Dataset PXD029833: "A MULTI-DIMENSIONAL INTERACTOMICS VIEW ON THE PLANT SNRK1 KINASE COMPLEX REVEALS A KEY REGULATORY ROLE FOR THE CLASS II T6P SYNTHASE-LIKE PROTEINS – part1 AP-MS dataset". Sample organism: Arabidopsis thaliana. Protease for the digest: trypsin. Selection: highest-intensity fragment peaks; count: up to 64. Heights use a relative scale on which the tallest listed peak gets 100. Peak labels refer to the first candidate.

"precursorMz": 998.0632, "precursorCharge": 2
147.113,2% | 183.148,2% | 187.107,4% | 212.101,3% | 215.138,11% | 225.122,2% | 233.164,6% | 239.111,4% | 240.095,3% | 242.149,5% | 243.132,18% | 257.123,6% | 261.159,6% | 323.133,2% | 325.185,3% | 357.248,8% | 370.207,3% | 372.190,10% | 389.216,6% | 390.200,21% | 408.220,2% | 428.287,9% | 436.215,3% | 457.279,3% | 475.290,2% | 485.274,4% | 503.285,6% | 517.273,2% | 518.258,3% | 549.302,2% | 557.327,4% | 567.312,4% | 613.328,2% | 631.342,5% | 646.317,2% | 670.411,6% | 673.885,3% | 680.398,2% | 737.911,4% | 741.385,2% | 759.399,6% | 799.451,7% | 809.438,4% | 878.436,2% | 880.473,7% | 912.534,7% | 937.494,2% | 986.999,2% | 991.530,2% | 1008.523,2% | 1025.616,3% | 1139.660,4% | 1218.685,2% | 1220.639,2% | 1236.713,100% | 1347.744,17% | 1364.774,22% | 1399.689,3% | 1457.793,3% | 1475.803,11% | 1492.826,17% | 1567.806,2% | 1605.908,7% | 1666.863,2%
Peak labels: 147.113 [y1], 357.248 [y3], 428.287 [y4], 557.327 [y5], 670.411 [y6], 799.451 [y7], 912.534 [y8], 1025.616 [y9], 1139.660 [y10], 1236.713 [y11], 1364.774 [y12], 1492.826 [y13], 1605.908 [y14], 243.132 [b2], 390.200 [b3], 503.285 [b4], 631.342 [b5], 759.399 [b6], 1347.744 [y12-NH3], 673.885 [y12-H2O++], 1475.803 [y13-NH3], 737.911 [y13-H2O++], 225.122 [b2-H2O], 372.190 [b3-H2O], 485.274 [b4-H2O], 613.328 [b5-H2O], 741.385 [b6-H2O], 215.138 [a2], 475.290 [a4], 212.101 [int. PN], 233.164 [int. IF-CO], 242.149 [int. LQ], 257.123 [int. QQ], 261.159 [int. IF], 325.185 [int. PNL], 370.207 [int. LQQ], 389.216 [int. FLQ], 517.273 [int. FLQQ], 567.312 [int. PNLLE], 680.398 [int. PNLLEL]
Top hit: EIFLQQPNLLELEAPIK (confident, 99%)
Calculated mass: 1994.1088 Da
Precursor error: +1.5 ppm
Intensity explained: 85%
Bond coverage: 14 of 16
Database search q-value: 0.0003